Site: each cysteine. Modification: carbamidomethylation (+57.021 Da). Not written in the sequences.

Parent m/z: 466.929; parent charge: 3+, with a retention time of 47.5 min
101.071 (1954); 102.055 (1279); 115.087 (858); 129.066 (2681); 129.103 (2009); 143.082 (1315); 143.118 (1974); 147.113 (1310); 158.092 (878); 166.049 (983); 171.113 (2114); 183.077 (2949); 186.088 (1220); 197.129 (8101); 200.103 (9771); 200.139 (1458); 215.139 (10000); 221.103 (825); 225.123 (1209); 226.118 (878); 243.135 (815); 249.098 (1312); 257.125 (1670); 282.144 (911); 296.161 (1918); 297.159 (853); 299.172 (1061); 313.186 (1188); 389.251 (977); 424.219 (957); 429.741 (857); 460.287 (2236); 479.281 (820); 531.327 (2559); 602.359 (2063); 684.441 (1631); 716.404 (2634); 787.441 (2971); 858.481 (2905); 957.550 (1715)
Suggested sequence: EIAQVAANAAANKK
P(correct): 0.99
Lower-ranked matches: none in contention
Theoretical neutral mass: 1397.7627 Da
Matched intensity: 74%
Bond coverage: 10 of 13
Observed mass: 1397.765 Da
Order not fixed by the main ion series: E1-I2, A3-Q4, N12-K13
Assigned peaks:
Imm-Q: 101.071
a1: 102.055
int(AA-CO): 115.087
y1-H2O: 129.103
int(AA): 143.082
int(VA-CO): 143.118
y1: 147.113
int(AN-CO): 158.092
int(VA): 171.113
int(AN): 186.088
int(AQ): 200.103
a2: 215.139
b2-H2O: 225.123
b2: 243.135
int(AAN): 257.125
b3-H2O: 296.161
int(AQV): 299.172
int(IAQ): 313.186
y3: 389.251
b4-H2O: 424.219
y9++: 429.741
y4: 460.287
y10++: 479.281
y5: 531.327
y6: 602.359
y7: 716.404
y8: 787.441
y9: 858.481
y10: 957.550

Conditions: The study covers Leishmania tarentolae and Trypanosoma cruzi cruzi. The digesting enzyme was trypsin. Instrument: Q Exactive.